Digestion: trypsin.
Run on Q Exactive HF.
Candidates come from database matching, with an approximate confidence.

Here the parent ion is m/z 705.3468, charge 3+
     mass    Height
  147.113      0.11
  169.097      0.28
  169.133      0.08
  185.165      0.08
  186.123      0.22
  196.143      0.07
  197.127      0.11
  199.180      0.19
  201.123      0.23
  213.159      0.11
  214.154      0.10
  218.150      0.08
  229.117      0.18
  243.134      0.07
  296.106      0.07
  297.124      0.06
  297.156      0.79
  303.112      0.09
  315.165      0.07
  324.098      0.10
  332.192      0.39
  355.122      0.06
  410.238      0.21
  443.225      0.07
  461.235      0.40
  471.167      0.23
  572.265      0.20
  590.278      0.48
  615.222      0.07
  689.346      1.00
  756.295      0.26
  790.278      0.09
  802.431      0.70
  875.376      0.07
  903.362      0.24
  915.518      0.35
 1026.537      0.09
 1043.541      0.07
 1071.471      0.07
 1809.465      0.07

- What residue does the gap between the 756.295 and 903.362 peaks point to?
  Measured gap 147.067 versus residue mass 147.068: a match to phenylalanine (F).

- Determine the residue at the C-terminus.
  Lysine, written K.

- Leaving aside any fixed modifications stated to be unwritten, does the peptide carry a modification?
  Yes. What should be reported: carbamidomethylation on C4.

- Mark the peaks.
  y1 147.11, y2 218.15, y3 332.19, y4 461.24, y5 590.28, y6 689.35, y7 802.43, y8 915.52, b6 756.30, b7 903.36, y2-NH3 201.12, y3-NH3 315.17, y4-H2O 443.23, y5-H2O 572.27, y9-NH3 1026.54, a7 875.38, int PA 169.10, int IV-CO 185.17, int IV 213.16, int VE 229.12, int C[+57.0215]Y-CO 296.11, int PAQ 297.16, int C[+57.0215]Y 324.10, int PAQI 410.24, int C[+57.0215]YF 471.17

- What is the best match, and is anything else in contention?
  IGDC[+57.0215]YFFPAQIIVEENAK
Confidence in the match: high
Competing matches: n/a

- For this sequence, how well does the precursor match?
  The deviation from the calculated m/z of 705.3470 is -0.2 ppm.

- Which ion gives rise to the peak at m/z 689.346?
  What appears at m/z 689.346 is y6, namely the last 6 residues (VEENAK), charge 1+.

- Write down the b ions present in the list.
  b6 and b7.